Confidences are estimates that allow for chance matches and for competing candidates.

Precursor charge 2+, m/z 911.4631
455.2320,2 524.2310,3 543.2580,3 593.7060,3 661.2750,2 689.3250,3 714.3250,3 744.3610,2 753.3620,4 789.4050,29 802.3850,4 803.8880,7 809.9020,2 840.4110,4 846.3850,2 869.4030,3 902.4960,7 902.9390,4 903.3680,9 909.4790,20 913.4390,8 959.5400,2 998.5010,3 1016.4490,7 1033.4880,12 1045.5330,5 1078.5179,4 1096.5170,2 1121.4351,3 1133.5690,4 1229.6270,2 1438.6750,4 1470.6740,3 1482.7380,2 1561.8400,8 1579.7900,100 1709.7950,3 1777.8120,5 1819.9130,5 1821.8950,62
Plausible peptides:
1. GFLNQESSGIPSSLETR (prob. 0.60)
Annotated peaks: 1821.8950: precursor, 789.4050: y7, 1033.4880: b10, 903.3680: b9-NH3, 902.4960: y8, 1016.4490: b10-NH3, 902.9390: precursor-NH3^2, 1133.5690: y11, 543.2580: b5-NH3, 689.3250: b6, 744.3610: y14-NH3^2

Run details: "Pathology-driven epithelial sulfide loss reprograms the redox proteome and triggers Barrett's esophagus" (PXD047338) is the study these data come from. Species: Homo sapiens. The sample: material: esophageal biopsy. Cleaved with trypsin. Spectra were acquired on timsTOF Pro 2.